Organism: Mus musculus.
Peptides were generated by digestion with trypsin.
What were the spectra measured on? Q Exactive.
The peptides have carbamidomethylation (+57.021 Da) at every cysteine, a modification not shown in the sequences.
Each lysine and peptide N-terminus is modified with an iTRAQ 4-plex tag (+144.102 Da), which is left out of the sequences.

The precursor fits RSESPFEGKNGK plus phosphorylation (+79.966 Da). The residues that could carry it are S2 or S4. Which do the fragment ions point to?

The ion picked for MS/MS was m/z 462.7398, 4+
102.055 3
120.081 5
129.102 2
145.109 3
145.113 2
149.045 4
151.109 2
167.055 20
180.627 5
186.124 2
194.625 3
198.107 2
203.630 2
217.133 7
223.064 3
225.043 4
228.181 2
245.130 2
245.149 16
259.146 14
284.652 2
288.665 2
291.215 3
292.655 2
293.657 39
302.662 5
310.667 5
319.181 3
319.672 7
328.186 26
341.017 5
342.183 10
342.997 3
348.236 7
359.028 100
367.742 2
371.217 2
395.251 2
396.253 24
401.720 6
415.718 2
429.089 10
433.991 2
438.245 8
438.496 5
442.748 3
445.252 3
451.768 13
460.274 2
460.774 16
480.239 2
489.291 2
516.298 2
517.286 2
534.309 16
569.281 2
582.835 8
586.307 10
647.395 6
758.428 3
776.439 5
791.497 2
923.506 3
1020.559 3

With the modification at S4, the peptide reads RSES(ph)PFEGKNGK. Looking at b2 2+ at 194.625, b3 2+ at 259.146 and b3 at 517.286, the match is with S4, not with S2.

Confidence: very strong, 99%
Assignments:
m/z 102.055: immonium E
m/z 120.081: immonium F
m/z 145.109: intact tag
m/z 151.109: b1 2+
m/z 194.625: b2 2+
m/z 259.146: b3 2+
m/z 291.215: y1
m/z 293.657: b4-H3PO4 2+
m/z 342.183: b5-H3PO4 2+
m/z 348.236: y2
m/z 367.742: y4 2+
m/z 371.217: b2-NH3
m/z 396.253: y5 2+
m/z 415.718: b6-H3PO4 2+
m/z 438.245: precursor-H3PO4 4+
m/z 438.496: precursor-H3PO4 4+ M+1
m/z 445.252: y3-NH3
m/z 451.768: y6-H2O 2+
m/z 460.774: y6 2+
m/z 480.239: b7-H3PO4 2+
m/z 489.291: a3
m/z 517.286: b3
m/z 534.309: y7 2+
m/z 582.835: y8 2+
m/z 586.307: b4-H3PO4
m/z 791.497: y5